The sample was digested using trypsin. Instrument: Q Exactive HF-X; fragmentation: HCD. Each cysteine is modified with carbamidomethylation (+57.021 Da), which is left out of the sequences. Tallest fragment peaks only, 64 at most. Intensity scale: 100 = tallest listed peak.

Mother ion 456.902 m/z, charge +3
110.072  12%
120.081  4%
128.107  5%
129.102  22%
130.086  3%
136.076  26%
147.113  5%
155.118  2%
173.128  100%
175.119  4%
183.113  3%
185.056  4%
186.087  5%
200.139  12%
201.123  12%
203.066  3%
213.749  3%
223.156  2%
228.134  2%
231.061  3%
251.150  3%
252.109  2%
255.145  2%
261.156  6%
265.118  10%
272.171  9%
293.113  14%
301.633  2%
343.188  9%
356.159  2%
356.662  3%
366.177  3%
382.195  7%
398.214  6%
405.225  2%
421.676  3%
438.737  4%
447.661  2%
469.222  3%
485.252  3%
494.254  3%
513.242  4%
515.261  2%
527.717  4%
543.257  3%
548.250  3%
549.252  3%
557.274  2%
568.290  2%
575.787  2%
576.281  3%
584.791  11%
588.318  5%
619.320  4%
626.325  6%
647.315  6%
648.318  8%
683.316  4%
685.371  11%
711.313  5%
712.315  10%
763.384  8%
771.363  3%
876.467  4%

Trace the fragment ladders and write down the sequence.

The neutral mass is 1367.684 Da for the 3+ precursor at m/z 456.902.

y-ion ladder, read starting at the C-terminus, from H2O plus a proton (19.018):
y1 147.113: +128.095 = K
y2 261.156: +114.043 = N
y3 398.214: +137.058 = H
y4 513.242: +115.028 = D
y5 626.325: +113.083 = L/I
y6 763.384: +137.059 = H
y7 876.467: +113.083 = L/I
Delta (MH+ - last y): 492.22 = a stretch of undetermined residues

Partial sequence: (492.22 Da)LHLDHNK. L is written for L/I.

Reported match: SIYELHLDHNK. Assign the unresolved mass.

492.22 = SIYE (calculated 492.222)
The peptide's calculated mass is 1367.683 Da.

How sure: 99%
Ions assigned:
173.128,a2
136.076,imm(Y)
129.102,y1-H2O
293.113,int YE
201.123,b2
110.072,imm(H)
584.791,y9(2+)
265.118,int YE-CO
763.384,y6
382.195,y6(2+)
626.325,y5
261.156,y2
398.214,y3
147.113,y1
513.242,y4
438.737,y7(2+)
876.467,y7
130.086,y1-NH3
251.150,int LH
183.113,b2-H2O
366.177,int HLD
576.281,y9-NH3(2+)
543.257,int YELH
494.254,y8-H2O(2+)
223.156,int LH-CO
575.787,y9-H2O(2+)
252.109,int HN